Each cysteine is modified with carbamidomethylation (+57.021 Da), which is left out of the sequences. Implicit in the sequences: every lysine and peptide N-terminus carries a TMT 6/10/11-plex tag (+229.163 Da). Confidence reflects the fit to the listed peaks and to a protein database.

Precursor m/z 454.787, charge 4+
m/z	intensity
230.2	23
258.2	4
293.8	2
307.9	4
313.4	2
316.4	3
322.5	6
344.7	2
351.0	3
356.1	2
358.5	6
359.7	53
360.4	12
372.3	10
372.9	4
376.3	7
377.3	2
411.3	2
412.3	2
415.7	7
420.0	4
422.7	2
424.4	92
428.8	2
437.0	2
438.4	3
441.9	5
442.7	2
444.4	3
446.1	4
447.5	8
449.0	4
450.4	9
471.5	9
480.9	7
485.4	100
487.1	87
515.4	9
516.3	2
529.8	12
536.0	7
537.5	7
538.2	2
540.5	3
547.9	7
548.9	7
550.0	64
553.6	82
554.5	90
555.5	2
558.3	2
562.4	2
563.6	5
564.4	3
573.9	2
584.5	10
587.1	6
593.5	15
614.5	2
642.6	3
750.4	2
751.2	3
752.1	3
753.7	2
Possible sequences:
#1 GKVPEESVRK - 98%
Modified residues: only the fixed ones; Explained intensity: 46%; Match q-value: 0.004; Residues the ladder does not order: G1-K2, P4-E5, V8-R9
Peak labels:
230.2	23	unassigned
258.2	4	unassigned
293.8	2	unassigned
307.9	4	unassigned
313.4	2	unassigned
316.4	3	unassigned
322.5	6	unassigned
344.7	2	unassigned
351.0	3	unassigned
356.1	2	unassigned
358.5	6	unassigned
359.7	53	y4^2
360.4	12	unassigned
372.3	10	b3^2
372.9	4	unassigned
376.3	7	y1
377.3	2	y1 13C
411.3	2	unassigned
412.3	2	unassigned
415.7	7	unassigned
420.0	4	unassigned
422.7	2	unassigned
424.4	92	y5^2
428.8	2	unassigned
437.0	2	unassigned
438.4	3	unassigned
441.9	5	unassigned
442.7	2	unassigned
444.4	3	unassigned
446.1	4	unassigned
447.5	8	unassigned
449.0	4	unassigned
450.4	9	parent-H2O^4
471.5	9	unassigned
480.9	7	unassigned
485.4	100	b5^2
487.1	87	unassigned
515.4	9	y2-NH3
516.3	2	y2-NH3 13C
529.8	12	unassigned
536.0	7	unassigned
537.5	7	y7^2
538.2	2	unassigned
540.5	3	unassigned
547.9	7	unassigned
548.9	7	unassigned
550.0	64	b6^2
553.6	82	unassigned
554.5	90	unassigned
555.5	2	unassigned
558.3	2	unassigned
562.4	2	unassigned
563.6	5	unassigned
564.4	3	unassigned
573.9	2	unassigned
584.5	10	b7-H2O^2
587.1	6	y8^2
593.5	15	b7^2
614.5	2	unassigned
642.6	3	unassigned
750.4	2	unassigned
751.2	3	unassigned
752.1	3	unassigned
753.7	2	unassigned

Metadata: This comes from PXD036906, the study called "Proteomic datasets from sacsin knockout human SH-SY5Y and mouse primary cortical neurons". The biological source of the sample is Mus musculus. Protein cleavage by trypsin. Fragmentation mode: CID. The fragment scans are low resolution (about ±0.5 m/z).